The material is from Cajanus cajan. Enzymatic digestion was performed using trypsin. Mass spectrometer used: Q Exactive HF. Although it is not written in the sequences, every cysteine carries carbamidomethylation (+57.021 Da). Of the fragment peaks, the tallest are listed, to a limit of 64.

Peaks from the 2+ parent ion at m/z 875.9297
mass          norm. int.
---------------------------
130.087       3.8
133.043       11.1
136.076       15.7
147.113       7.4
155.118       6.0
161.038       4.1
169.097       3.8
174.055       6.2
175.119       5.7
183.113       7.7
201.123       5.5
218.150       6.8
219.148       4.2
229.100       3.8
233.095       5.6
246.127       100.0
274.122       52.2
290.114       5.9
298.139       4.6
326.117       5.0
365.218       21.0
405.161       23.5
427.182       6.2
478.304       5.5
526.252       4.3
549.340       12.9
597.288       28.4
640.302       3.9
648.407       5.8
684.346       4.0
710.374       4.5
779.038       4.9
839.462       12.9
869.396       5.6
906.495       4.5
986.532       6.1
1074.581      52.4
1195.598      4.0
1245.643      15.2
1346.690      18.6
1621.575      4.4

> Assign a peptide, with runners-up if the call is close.
1. CLMTGNPAEEVAIFAK - very strong, 99%

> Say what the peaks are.
130.087  y1-NH3+
133.043  a1+
147.113  y1+
169.097  int. PA
201.123  y2-NH3+
218.150  y2+
233.095  int. MT
246.127  a2+
274.122  b2+
298.139  int. PAE
365.218  y3+
405.161  b3+
427.182  int. PAEE
478.304  y4+
526.252  int. PAEEV
549.340  y5+
597.288  int. PAEEVA
648.407  y6+
906.495  y8+
1074.581  y10+
1245.643  y12+
1346.690  y13+

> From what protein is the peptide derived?
proline--tRNA ligase (KK1_016465, A0A151T4I9), residues 529 to 544.

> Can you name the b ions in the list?
b2 and b3.

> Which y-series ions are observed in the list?
y1, y2, y3, y4, y5, y6, y8, y10, y12 and y13.